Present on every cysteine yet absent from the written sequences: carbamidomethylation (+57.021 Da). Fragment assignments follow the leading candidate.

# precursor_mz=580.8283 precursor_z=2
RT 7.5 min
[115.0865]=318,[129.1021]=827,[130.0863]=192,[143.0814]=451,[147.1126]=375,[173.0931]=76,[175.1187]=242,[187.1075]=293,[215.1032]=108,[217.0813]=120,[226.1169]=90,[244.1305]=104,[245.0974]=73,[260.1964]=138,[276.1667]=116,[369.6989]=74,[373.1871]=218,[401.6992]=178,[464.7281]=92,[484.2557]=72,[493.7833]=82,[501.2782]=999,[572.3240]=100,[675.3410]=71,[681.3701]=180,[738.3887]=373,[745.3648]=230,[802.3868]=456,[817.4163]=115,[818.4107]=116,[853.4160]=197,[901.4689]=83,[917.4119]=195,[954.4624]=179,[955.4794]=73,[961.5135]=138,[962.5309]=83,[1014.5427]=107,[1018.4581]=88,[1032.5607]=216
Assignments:
* 129.10 = y1-18
* 130.09 = y1-17
* 147.11 = y1
* 260.20 = y2
* 401.70 = b7(2+)
* 572.32 = p-17(2+)
* 802.39 = b7
* 901.47 = b8
* 961.51 = y8
* 1014.54 = b9
* 1032.56 = y9
Possible sequences: {"KAEETKDVLK": "very high, 99%"}
PTMs: none
Elemental formula: C50H89N13O18
Error: -2.4 ppm
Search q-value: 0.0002
Measured neutral mass: 1159.642 Da
Residues whose order the peaks leave open: E3-D7

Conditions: Sample conditions: organism: human gut metagenome; material: feces (ex vivo cultured gut microbiota). Proteins were proteolysed with trypsin. Precursors were fragmented using HCD; instrument: Orbitrap Exploris 480.